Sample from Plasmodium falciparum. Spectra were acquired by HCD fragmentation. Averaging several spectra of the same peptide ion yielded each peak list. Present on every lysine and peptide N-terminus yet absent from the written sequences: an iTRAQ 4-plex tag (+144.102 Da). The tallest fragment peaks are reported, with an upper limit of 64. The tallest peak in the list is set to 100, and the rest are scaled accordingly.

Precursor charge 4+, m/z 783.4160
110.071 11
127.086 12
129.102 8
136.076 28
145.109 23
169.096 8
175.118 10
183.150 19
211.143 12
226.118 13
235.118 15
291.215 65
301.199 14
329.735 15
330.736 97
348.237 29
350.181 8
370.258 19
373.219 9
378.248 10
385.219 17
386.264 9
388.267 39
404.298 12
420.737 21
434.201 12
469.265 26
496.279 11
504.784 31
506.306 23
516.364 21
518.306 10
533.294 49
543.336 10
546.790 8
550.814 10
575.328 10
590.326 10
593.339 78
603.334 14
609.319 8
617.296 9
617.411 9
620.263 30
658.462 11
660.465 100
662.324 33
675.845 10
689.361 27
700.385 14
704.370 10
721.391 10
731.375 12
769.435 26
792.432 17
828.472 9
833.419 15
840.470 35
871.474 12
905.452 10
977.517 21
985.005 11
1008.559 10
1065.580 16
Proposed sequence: ERIPEAPAGPPSDFGLFLSDDDPKK (prob. 0.99)
Formula: C133[13C]9H220N33[15N]3O43; Calculated mass: 3129.6348 Da; Backbone bonds with an ion: 13 of 24; Order not fixed by the main ion series: E1-I3, P4-E5, P11-D13, F14-G15, L16-F17, S19-D22, P23-K24
Assignments:
ion	m/z
y(1)+	291.215
y(3)+	660.465
y(3)++	330.736
y(7)++	546.790
y(8)++	603.334
y(15)++	985.005
y(16)+++	689.361
b(3)+	543.336
b(5)+	769.435
b(5)++	385.219
b(6)+	840.470
b(6)++	420.737
b(7)++	469.265
b(8)+	1008.559
b(8)++	504.784
b(9)+	1065.580
b(9)++	533.294
b(13)++	731.375
b(15)++	833.419
internal AP	169.096
internal IP-CO	183.150
internal IP	211.143
internal PAG	226.118
internal PK	370.258
internal PSDFGL	617.296
intact tag	145.109